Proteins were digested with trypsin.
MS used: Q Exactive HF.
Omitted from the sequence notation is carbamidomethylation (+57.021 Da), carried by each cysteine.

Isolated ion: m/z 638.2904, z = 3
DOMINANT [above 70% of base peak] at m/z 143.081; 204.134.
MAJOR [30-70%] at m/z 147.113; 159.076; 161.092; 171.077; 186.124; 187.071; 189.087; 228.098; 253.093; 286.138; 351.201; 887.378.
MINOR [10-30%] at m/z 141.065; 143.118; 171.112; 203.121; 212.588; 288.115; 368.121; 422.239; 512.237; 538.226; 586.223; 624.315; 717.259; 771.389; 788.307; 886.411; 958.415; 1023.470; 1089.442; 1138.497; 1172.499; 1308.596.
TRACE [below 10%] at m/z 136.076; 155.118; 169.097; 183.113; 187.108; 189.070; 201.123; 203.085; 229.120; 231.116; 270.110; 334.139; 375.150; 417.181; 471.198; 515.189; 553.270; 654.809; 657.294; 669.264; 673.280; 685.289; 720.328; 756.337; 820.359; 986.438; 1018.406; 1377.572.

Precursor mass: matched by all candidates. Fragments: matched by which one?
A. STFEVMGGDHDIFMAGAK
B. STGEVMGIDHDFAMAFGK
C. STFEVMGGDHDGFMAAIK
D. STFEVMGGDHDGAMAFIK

Answer: B
Matched b and y ions stand at 3 for A, 15 for B, 2 for C and 3 for D.

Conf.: 0.99
What each peak is: {"141.065": "int(TG-18)", "143.118": "int(GI-28)", "147.113": "y1", "159.076": "int(TG)", "161.092": "a2", "171.077": "b2-18", "171.112": "int(GI)", "186.124": "y2-18", "187.071": "int(GE)", "187.108": "y2-17", "189.070": "int(MG)", "189.087": "b2", "201.123": "int(EV-28)", "203.085": "int(AM)", "203.121": "int(VM-28)", "204.134": "y2", "228.098": "b3-18", "229.120": "int(EV)", "231.116": "int(VM)", "253.093": "int(DH)", "286.138": "int(GEV)", "334.139": "int(DFA)", "351.201": "y3", "368.121": "int(DHD)", "375.150": "b4", "417.181": "int(GEVM)", "422.239": "y4", "471.198": "int(HDFA)", "512.237": "y9(2+)", "515.189": "int(DHDF)", "624.315": "y6", "654.809": "y12(2+)", "720.328": "y13(2+)", "771.389": "y7", "886.411": "y8", "1023.470": "y9", "1138.497": "y10", "1308.596": "y12"}